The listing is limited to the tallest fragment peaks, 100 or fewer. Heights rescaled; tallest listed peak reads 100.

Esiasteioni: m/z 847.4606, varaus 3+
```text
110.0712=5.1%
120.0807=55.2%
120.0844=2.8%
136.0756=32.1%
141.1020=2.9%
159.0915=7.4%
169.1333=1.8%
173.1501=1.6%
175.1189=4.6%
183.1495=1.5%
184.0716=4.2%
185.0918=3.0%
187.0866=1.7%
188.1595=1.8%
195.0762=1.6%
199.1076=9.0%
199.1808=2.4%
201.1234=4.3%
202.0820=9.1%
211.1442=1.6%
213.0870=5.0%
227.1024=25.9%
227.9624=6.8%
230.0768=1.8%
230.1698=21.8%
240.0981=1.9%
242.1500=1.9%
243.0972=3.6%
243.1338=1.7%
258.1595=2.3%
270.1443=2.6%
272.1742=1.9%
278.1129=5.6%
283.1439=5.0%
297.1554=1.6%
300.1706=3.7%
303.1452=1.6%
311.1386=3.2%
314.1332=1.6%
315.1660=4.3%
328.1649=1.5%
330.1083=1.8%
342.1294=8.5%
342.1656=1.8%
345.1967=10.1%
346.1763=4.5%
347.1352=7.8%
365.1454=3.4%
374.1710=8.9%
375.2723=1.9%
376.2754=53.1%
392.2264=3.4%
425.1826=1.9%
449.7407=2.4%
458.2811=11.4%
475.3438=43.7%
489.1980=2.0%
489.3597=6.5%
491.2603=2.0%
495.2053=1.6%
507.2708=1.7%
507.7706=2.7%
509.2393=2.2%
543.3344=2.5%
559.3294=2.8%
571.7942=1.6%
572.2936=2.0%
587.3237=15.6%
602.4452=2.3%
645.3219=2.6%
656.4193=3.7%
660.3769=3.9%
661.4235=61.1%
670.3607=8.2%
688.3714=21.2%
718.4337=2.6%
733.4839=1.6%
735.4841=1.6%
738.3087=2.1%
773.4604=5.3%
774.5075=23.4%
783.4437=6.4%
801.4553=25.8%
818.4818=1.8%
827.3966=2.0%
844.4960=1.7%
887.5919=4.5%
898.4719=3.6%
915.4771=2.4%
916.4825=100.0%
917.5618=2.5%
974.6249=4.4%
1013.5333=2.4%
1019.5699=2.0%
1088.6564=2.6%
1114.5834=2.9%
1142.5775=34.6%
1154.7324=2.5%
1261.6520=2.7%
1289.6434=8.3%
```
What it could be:
  [+229.1629]-DIETIDPEFYNSLIWVK[+229.1629]	confident, 99%
Elemental formula: C114[13C]8H184N22[15N]2O34
Monoisotopic mass: 2539.3616 Da
Backbone bonds with an ion: 16 of 16
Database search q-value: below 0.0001
Protein match: E3 ubiquitin-protein ligase Su(dx) (Su(dx), Q9Y0H4)
Position in protein: 722-738
Precursor neutral mass: 2539.360 Da
Residues the ladder does not order: none
Labelled peaks: {"120.0807": "imm. F", "136.0756": "imm. Y", "159.0915": "imm. W", "184.0716": "internal NS-H2O", "185.0918": "internal DP-CO", "199.1076": "internal PE-CO", "201.1234": "internal SL", "202.0820": "internal NS", "213.0870": "internal DP", "227.1024": "internal PE", "230.1698": "tag ion", "243.1338": "internal IE", "272.1742": "internal IW-CO", "278.1129": "internal YN", "283.1439": "internal FY-CO", "297.1554": "internal NSL-H2O", "300.1706": "internal IW", "311.1386": "internal FY", "315.1660": "internal NSL", "342.1294": "internal DPE", "345.1967": "b1", "347.1352": "internal YNS-H2O", "365.1454": "internal YNS", "374.1710": "internal PEF", "376.2754": "y1", "425.1826": "internal FYN", "458.2811": "b2", "475.3438": "y2", "489.1980": "internal DPEF", "559.3294": "a3", "587.3237": "b3", "660.3769": "a4", "661.4235": "y3", "670.3607": "b4-H2O", "688.3714": "b4", "738.3087": "internal PEFYNS", "773.4604": "a5", "774.5075": "y4", "783.4437": "b5-H2O", "801.4553": "b5", "887.5919": "y5", "898.4719": "b6-H2O", "916.4825": "b6", "974.6249": "y6", "1013.5333": "b7", "1088.6564": "y7", "1114.5834": "a8", "1142.5775": "b8", "1261.6520": "a9", "1289.6434": "b9"}

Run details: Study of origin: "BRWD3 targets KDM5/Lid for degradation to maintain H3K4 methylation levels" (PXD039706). In terms of species, the sample is from Drosophila melanogaster. Proteins were subjected to digestion with trypsin. For these measurements the instrument was Orbitrap Fusion and fragmentation was done by HCD.